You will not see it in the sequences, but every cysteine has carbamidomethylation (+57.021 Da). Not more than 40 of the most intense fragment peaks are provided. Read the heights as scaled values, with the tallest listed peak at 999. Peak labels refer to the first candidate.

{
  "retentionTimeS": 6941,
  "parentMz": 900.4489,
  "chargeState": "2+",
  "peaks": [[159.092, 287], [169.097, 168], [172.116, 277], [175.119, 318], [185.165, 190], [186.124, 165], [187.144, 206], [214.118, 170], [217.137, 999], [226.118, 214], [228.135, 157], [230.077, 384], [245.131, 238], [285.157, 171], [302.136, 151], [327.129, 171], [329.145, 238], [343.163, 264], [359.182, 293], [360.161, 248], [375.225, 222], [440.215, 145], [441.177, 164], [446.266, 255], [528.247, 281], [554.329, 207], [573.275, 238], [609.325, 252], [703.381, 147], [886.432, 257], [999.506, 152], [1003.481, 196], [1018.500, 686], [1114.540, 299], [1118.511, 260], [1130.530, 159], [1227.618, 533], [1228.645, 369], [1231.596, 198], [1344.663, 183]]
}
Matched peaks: 375.225 = y3 +VEK; 446.266 = y4 +A; 609.325 = y5 +Y; 886.432 = y7 +NY; 999.506 = y8 +I; 1114.540 = y9 +D; 1227.618 = y10 +I; 245.131 = b2 +ML; 360.161 = b3 +D; 573.275 = b5 +NV; 217.137 = a2; 329.145 = internal-DNV; 343.163 = internal-LDN; 441.177 = internal-NYY
Peptide matches:
  MLDNVIDINYYAVEK (confidence 99%)
Calculated monoisotopic mass: 1798.8811 Da
Backbone bonds with an ion: 9 of 14
Source protein: Ribonucleoside-diphosphate reductase (nrdA, Q1LIR6)
Position in protein: 641-655
Organism: Cupriavidus metallidurans
Precursor neutral mass: 1798.883 Da
Stretches of unproven order: M1-L2, N4-V5, N9-Y10, V13-K15

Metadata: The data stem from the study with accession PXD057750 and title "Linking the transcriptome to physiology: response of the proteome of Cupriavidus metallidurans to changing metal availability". The sample was taken from Cupriavidus metallidurans CH34. Conditions of this sample: medium: Tris-buffered mineral salt medium with sodium gluconate. The digesting enzyme was trypsin. Fragment spectra were generated by HCD and measured on Orbitrap Exploris 480.